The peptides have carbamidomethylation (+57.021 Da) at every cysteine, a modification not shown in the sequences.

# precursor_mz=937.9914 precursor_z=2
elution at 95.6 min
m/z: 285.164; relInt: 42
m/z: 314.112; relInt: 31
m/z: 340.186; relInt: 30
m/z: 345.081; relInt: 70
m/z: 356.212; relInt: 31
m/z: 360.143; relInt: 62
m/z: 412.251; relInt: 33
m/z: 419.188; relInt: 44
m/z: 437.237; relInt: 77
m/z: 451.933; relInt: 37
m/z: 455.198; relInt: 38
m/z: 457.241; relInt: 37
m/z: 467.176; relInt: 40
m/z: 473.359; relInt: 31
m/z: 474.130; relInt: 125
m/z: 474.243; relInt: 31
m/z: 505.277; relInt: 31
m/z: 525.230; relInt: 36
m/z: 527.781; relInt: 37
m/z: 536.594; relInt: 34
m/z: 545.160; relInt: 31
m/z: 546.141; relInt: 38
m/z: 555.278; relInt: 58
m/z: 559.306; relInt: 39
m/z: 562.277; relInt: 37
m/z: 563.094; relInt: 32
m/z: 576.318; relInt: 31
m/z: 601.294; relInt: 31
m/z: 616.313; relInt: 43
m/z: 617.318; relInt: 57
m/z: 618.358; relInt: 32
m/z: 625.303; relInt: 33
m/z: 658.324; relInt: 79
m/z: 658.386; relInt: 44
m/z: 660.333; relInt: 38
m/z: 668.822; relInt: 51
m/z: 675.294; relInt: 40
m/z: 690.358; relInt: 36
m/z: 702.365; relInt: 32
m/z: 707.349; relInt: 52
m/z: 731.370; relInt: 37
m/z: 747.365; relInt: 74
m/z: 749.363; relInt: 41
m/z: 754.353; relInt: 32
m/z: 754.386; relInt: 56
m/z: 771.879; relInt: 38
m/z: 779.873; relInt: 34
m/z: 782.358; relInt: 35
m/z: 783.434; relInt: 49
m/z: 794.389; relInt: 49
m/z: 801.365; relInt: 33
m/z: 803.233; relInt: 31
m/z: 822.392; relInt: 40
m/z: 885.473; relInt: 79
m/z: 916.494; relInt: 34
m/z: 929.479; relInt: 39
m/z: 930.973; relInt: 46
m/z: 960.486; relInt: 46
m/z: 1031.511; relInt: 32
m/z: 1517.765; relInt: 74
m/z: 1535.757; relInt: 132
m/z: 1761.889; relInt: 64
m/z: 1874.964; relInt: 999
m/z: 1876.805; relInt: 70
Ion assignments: 419.19: y(3), 660.33: y(5), 747.37: y(6), 960.49: y(8), 1031.51: y(9), 1535.76: y(13), 1761.89: y(15), 340.19: b(3), 437.24: b(4), 1517.77: y(13)-H2O, 929.48: precursor-NH3^2+, 1874.96: precursor
Best match: IPEPLFFANVSQLEDR
Chance of being right: 99%
Formula: C86H131N21O26; Calculated mass: 1873.9574 Da; Share of listed intensity explained: 42%; Backbone bonds with an ion: 8 of 15; Source protein: Probable sulfate permease C320.05 (SPCC320.05, O59782); Neutral mass: 1873.968 Da; Residues the ladder does not order: P2-E3, L5-F7, N9-V10, Q12-L13, E14-R16

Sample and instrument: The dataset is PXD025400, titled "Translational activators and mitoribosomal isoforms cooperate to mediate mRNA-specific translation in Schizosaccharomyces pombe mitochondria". Sample species: Schizosaccharomyces pombe 927. Recorded for this sample: material: mitochondria; extract: anti-cMyc immunoprecipitate. Digestion enzyme: trypsin. Tandem mass spectra were obtained on timsTOF Pro.